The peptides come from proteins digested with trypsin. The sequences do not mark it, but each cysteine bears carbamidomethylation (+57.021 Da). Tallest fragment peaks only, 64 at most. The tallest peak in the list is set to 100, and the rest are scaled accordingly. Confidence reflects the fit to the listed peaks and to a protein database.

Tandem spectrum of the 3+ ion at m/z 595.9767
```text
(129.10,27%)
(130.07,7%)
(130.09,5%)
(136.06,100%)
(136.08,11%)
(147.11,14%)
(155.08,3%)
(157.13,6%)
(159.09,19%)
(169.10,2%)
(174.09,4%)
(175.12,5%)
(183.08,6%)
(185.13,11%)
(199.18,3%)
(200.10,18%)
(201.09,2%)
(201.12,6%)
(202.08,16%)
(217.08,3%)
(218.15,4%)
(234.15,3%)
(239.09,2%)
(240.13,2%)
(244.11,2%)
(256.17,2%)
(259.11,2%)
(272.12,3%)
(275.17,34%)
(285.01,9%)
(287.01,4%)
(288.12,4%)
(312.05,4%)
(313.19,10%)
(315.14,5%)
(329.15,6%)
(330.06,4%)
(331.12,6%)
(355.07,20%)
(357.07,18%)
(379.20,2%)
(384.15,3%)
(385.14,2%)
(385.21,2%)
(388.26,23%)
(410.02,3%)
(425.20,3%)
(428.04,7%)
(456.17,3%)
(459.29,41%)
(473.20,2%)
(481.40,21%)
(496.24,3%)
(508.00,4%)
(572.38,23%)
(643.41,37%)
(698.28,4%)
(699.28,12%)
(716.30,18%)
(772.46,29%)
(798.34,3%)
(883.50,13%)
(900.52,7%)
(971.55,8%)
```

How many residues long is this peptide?
18 residues long.

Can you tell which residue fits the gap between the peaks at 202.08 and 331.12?
The peaks are 129.04 apart, matching glutamate (E) with residue mass 129.04.

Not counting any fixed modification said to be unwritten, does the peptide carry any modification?
The answer is no.

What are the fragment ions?
  147.11 y1
  218.15 y2
  275.17 y3
  388.26 y4
  459.29 y5
  572.38 y6
  643.41 y7
  772.46 y8
  900.52 y9
  971.55 y10
  202.08 b2
  331.12 b3
  473.20 b5
  716.30 b7
  129.10 y1-18
  130.09 y1-17
  201.12 y2-17
  883.50 y9-17
  384.15 b4-18
  385.14 b4-17
  456.17 b5-17
  698.28 b7-18
  699.28 b7-17
  798.34 b8-17
  174.09 a2
  157.13 internal AI-28
  183.08 internal EA-18
  185.13 internal AI
  200.10 internal AQ
  201.09 internal EA
  217.08 internal SE
  244.11 internal WG
  256.17 internal AIA
  272.12 internal EAA
  288.12 internal SEA
  313.19 internal AIGA
  315.14 internal AWG
  329.15 internal AQE
  159.09 imm W

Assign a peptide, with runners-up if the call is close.
  NSEAAWGVAQEAIAIGAK	0.99

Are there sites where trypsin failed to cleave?
No site was missed.

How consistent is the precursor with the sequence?
The error is +1.4 ppm relative to the theoretical m/z of 595.9758.